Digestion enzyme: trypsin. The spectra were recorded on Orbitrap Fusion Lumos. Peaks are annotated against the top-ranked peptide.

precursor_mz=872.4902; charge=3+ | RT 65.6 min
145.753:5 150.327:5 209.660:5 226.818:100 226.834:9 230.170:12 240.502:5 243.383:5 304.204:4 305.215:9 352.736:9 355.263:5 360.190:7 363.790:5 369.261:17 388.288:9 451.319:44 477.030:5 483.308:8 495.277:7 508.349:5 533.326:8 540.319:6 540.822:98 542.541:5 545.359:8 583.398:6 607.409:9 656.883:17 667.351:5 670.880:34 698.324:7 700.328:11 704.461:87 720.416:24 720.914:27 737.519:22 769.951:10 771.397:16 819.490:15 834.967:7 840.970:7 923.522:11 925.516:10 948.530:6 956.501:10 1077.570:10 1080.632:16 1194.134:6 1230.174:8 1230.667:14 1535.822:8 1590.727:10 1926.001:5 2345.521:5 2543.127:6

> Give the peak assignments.
y3^2: 304.204
cleaved tag: 305.215
y4^2: 352.736
int PYV: 360.190
b1^2: 369.261
y1: 451.319
b3^2: 483.308
b4^2: 540.822
y3: 607.409
b6^2: 670.880
y4: 704.461
b7^2: 720.416
b7^2+i: 720.914
b1: 737.519
b8^2: 769.951
y5: 819.490
y6: 948.530
b11^2: 956.501
y7: 1077.570
b4: 1080.632
y11: 1535.822

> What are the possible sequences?
1. (tmtpro)-K(tmtpro)PMDPYVVEEDPGVK(tmtpro) (99%)

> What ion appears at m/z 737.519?
The peak at m/z 737.519 is the ion b1, which here means the first residue (K), charge 1+.

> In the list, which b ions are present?
b1, b3, b4, b6, b7, b8 and b11.

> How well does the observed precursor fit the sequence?
The m/z calculates to 872.4905, so the error is -0.4 ppm.

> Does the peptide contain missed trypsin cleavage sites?
No site was missed.